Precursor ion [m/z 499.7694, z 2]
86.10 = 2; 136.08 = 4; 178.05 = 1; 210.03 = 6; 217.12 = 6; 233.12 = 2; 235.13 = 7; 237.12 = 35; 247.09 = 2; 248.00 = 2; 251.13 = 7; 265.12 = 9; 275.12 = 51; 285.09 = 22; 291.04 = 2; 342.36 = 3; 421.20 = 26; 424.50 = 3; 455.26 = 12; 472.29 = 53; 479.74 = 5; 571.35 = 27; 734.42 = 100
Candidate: TYYVPSLR
ID confidence: 90%
PTMs: none; Formula: C47H71N11O13; Mass error: +1.0 ppm; Explained intensity: 62%; Organism: Clavibacter nebraskensis; Stretches of unproven order: T1-Y2, P5-R8
Fragment annotation:
* 86.10 = imm L/I
* 136.08 = imm Y
* 237.12 = a2
* 265.12 = b2
* 455.26 = y4-NH3
* 472.29 = y4
* 571.35 = y5
* 734.42 = y6

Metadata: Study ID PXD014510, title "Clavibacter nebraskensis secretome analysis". Material from Clavibacter nebraskensis NCPPB 2581 was analysed. The enzyme used for digestion was trypsin. Mass spectrometer used: Q Exactive.